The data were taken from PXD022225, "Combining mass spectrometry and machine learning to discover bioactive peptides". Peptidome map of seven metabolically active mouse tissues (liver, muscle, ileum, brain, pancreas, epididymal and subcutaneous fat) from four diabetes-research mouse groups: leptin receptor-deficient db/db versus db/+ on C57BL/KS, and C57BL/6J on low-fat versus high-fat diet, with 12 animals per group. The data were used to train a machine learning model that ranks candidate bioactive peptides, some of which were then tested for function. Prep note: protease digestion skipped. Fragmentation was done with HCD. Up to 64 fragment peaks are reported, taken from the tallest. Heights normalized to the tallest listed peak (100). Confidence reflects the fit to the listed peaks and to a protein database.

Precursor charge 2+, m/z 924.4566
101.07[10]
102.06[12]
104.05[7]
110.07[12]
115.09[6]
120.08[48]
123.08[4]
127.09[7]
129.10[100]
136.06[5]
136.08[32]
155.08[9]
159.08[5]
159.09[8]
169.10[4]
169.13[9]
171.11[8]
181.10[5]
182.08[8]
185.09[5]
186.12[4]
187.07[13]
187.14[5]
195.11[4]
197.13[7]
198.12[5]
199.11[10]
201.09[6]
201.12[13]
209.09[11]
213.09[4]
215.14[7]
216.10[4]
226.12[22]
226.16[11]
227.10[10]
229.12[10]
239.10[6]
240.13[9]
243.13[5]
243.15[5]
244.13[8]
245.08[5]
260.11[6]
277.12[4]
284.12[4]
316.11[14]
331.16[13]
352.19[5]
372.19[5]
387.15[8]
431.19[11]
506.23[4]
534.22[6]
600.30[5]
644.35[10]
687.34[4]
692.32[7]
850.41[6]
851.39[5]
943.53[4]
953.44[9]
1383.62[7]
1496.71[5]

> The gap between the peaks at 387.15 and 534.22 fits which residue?
It works out to 147.07, which fits phenylalanine (F) (residue mass 147.07).

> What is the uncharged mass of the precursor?
Applying (m/z − 1.00728) × 2 yields 1846.899 Da.

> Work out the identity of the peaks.
m/z 182.08: y1 +Y
m/z 239.10: y2 +G
m/z 352.19: y3 +I
m/z 187.07: b2 +AD
m/z 316.11: b3 +E
m/z 387.15: b4 +A
m/z 534.22: b5 +F
m/z 953.44: b8 +YKQ
m/z 1383.62: b12
m/z 692.32: b12 2+
m/z 1496.71: b13 +L
m/z 159.08: a2
m/z 506.23: a5
m/z 431.19: internal-PFAD
m/z 101.07: Imm-Q
m/z 102.06: Imm-E
m/z 120.08: Imm-F
m/z 136.08: Imm-Y

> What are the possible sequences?
ADEAFYKQPFADLIGY
Assignment confidence: 90%

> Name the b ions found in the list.
b2, b3, b4, b5, b8, b12 and b13.

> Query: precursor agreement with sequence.
Expected m/z 924.4462; deviation +11.3 ppm.